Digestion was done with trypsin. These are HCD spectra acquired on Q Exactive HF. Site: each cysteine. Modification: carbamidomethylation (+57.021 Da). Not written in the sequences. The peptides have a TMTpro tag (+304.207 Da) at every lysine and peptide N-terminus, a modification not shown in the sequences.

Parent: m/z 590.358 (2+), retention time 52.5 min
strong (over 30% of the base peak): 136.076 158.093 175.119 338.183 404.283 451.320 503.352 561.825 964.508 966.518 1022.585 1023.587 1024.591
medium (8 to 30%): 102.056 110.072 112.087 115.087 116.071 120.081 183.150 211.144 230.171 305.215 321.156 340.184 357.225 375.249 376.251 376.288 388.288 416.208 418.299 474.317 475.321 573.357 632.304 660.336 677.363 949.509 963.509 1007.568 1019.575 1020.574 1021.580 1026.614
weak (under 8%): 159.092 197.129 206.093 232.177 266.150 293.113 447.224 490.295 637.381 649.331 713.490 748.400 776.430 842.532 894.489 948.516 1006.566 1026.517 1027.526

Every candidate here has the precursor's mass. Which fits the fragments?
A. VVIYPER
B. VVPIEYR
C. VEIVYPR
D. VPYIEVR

VVPIEYR, candidate B. Per candidate, the matched b and y ions number 5 for A, 8 for B, 3 for C and 3 for D.

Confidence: high
Matched peaks:
m/z 175.12: y1
m/z 338.18: y2
m/z 677.36: y5
m/z 776.43: y6
m/z 404.28: b1
m/z 503.35: b2
m/z 713.49: b4
m/z 842.53: b5
m/z 158.09: y1-NH3
m/z 321.16: y2-NH3
m/z 660.34: y5-NH3
m/z 376.29: a1
m/z 340.18: int(PIE)
m/z 102.06: imm E
m/z 112.09: imm R-NH3
m/z 136.08: imm Y
m/z 305.22: cleaved tag